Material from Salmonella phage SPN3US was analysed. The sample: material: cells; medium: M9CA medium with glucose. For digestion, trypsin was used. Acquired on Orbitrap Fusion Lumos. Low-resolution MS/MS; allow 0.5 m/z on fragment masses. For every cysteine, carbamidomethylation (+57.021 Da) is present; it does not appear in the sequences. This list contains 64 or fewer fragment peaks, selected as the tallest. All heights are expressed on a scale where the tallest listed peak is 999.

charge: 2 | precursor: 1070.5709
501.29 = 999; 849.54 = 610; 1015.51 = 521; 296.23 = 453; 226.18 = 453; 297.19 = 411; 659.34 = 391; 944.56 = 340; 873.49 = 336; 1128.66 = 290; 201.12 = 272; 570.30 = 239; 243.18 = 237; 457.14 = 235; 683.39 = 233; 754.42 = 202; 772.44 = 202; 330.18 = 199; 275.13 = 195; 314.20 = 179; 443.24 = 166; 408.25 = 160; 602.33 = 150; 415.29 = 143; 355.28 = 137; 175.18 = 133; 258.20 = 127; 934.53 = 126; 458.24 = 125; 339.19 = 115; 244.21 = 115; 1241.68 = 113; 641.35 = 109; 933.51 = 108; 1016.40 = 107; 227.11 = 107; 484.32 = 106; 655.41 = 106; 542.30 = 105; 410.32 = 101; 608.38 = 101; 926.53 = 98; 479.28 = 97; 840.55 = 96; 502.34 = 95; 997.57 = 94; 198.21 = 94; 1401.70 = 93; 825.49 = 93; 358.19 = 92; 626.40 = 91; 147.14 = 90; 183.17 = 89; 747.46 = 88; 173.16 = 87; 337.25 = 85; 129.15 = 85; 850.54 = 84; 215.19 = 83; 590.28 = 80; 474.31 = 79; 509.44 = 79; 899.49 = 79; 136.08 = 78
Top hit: ISLEPQACLLAATLGTPEQK
Confidence in the match: 99%
Mods: only the fixed ones; Elemental formula: C93H158N24O31S; Precursor error: +1.3 ppm; Observed mass: 2139.127 Da; Residues the ladder does not order: I1-S2, P5-A7, P17-E18
Peaks accounted for:
ion	m/z
y1-H2O	129.15
y1	147.14
a2	173.16
b2-H2O	183.17
b2	201.12
y2-NH3	258.20
y2	275.13
b3-H2O	296.23
b3	314.20
a4	415.29
b4	443.24
y4-NH3	484.32
y4	501.29
y4 isotope	502.34
y5	602.33
y6-H2O	641.35
y6	659.34
y7-H2O	754.42
y7	772.44
y16^2+	849.54
y8	873.49
b8	899.49
y9-H2O	926.53
y9	944.56
y10-H2O	997.57
y10	1015.51
y10 isotope	1016.40
y11	1128.66
y12	1241.68
y13	1401.70